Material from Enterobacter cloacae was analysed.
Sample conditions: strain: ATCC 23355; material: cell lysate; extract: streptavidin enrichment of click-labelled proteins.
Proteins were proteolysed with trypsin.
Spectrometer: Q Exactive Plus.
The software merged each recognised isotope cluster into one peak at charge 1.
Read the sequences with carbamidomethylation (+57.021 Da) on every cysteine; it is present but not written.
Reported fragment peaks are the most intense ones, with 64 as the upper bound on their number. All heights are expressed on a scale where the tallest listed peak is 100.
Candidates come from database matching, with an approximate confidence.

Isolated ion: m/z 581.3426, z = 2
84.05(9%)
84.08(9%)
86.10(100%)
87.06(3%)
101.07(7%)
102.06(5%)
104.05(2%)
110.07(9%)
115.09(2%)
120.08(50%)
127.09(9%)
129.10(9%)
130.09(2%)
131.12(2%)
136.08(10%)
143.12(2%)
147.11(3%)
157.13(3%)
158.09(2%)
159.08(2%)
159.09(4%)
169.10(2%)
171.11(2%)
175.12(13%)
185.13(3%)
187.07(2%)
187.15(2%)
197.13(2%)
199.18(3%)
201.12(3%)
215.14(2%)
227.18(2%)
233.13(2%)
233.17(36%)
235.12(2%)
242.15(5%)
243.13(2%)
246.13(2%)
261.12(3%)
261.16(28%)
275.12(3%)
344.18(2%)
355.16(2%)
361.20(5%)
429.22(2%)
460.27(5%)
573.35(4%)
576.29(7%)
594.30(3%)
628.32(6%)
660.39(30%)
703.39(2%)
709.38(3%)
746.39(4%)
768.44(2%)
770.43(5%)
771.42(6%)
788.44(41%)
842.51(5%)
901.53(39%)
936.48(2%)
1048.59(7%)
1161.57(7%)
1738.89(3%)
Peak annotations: y1 +R (175.12), y2 +W (361.20), y3 +V (460.27), y4 +L (573.35), y5 +S (660.39), y6 +Q (788.44), y7 +I (901.53), y8 +F (1048.59), b2 +LF (261.16), y1-17 (158.09), y2-17 (344.18), y6-18 (770.43), y6-17 (771.42), a2 (233.17), int SL (201.12), int IQ (242.15), imm. Q-17 (84.05), imm. L/I (86.10), imm. Q (101.07), imm. F (120.08), imm. W (159.09)
Sequences that fit:
  LFIQSLVWR	0.99
Modifications: none
Chemical formula: C57H88N14O12
Calculated mass: 1160.6706 Da
Precursor mass error: +0.0 ppm
Matched intensity: 72%
Bond coverage: 8 of 8
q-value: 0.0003
Source protein: ATP-binding protein (HWQ14_16315, A0A7H8UGQ3)
Location: 719-727
Species: Enterobacter cloacae
Observed mass: 1160.671 Da
Residues the ladder does not order: none